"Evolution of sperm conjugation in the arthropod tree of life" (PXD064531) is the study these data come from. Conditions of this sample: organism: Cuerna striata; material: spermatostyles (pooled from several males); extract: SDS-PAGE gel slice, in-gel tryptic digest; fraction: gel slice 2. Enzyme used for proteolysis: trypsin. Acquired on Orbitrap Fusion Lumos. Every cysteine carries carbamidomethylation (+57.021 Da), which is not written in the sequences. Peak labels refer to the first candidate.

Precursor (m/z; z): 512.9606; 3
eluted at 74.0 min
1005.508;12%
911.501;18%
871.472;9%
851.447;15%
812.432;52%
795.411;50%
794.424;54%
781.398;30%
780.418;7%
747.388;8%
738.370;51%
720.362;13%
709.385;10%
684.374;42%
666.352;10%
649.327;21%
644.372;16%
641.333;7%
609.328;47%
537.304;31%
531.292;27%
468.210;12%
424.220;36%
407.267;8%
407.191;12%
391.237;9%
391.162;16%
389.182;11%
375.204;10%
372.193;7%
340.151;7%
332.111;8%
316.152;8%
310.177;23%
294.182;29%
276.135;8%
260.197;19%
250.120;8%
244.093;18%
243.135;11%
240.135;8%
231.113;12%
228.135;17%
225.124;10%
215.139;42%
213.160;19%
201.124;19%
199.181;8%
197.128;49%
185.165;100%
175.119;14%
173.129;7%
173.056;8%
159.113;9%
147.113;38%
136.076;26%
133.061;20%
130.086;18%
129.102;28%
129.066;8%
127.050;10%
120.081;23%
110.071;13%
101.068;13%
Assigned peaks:
531.292 y5
644.372 y6
175.119 y1
110.071 imm H
709.385 b6
780.418 b7
Match: KLMHQAALLGEAVR
How sure: 90%
Not ruled out: -
Mods: none
Precursor mass error: -0.4 ppm
Share of listed intensity explained: 7%
Measured neutral mass: 1535.860 Da